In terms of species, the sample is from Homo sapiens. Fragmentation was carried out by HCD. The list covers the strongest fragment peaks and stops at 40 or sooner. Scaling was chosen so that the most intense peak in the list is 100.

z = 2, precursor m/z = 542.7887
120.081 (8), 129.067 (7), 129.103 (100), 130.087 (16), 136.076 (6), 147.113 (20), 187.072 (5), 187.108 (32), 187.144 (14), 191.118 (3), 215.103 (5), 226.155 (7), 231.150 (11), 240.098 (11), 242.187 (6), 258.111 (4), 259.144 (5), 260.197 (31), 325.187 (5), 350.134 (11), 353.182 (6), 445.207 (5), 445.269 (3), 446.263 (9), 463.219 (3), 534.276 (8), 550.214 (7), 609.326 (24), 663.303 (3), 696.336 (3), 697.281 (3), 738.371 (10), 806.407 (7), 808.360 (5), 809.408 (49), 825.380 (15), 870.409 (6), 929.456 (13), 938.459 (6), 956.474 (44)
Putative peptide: KFAEYGEIK
Estimated probability: 99%
Mods: none; Chemical formula: C51H77N11O15; Monoisotopic mass: 1083.5601 Da; Precursor mass error: +2.6 ppm; Intensity explained: 72%; Source protein: RNA-binding protein 8A (RBM8A, Q9Y5S9); Position in protein: 92-100
Peaks accounted for:
120.081 8 Imm-F
129.067 7 unassigned
129.103 100 y1-H2O
130.087 16 y1-NH3
136.076 6 Imm-Y
147.113 20 y1
187.072 5 int GE
187.108 32 unassigned
187.144 14 unassigned
191.118 3 unassigned
215.103 5 unassigned
226.155 7 unassigned
231.150 11 unassigned
240.098 11 unassigned
242.187 6 y2-H2O
258.111 4 unassigned
259.144 5 b2-NH3
260.197 31 y2
325.187 5 unassigned
350.134 11 int EYG
353.182 6 unassigned
445.207 5 unassigned
445.269 3 unassigned
446.263 9 y4
463.219 3 int YGEI
534.276 8 precursor-NH3^2
550.214 7 unassigned
609.326 24 y5
663.303 3 unassigned
696.336 3 b6
697.281 3 unassigned
738.371 10 y6
806.407 7 unassigned
808.360 5 b7-NH3
809.408 49 y7
825.380 15 b7
870.409 6 unassigned
929.456 13 unassigned
938.459 6 b8
956.474 44 y8